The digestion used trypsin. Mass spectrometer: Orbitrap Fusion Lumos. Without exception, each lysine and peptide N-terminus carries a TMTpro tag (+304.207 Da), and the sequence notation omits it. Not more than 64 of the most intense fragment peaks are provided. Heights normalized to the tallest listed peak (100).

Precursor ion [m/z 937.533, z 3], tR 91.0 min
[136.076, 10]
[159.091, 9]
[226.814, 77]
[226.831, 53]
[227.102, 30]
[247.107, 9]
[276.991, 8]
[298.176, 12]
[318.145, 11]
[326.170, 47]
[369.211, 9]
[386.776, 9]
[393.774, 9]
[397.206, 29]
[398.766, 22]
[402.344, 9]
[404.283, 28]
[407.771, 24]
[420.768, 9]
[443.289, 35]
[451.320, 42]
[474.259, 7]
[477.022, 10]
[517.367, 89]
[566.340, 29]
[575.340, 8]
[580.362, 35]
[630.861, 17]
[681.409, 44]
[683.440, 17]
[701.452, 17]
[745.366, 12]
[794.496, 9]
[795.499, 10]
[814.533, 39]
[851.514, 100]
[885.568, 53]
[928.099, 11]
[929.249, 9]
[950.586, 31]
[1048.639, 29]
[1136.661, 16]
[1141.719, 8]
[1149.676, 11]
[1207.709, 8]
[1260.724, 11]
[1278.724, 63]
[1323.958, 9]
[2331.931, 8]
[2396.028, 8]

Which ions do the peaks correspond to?
136.076 (imm(Y)) | 159.091 (imm(W)) | 227.102 (int(EP)) | 298.176 (int(IPS)) | 326.170 (int(PEV)) | 369.211 (int(PSIA)) | 397.206 (int(PEVA)) | 404.283 (b1) | 451.320 (y1) | 517.367 (b2) | 580.362 (y2) | 681.409 (y3) | 683.440 (b4-H2O) | 701.452 (b4) | 794.496 (y4) | 814.533 (b5) | 851.514 (y5) | 885.568 (b6) | 950.586 (y6) | 1048.639 (b7) | 1136.661 (y7) | 1149.676 (b8) | 1207.709 (y8) | 1260.724 (b9-H2O) | 1278.724 (b9)

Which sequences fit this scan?
VIPSIAYTEPEVAWVGLTEK - confident, 99%

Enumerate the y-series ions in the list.
y1, y2, y3, y4, y5, y6, y7 and y8.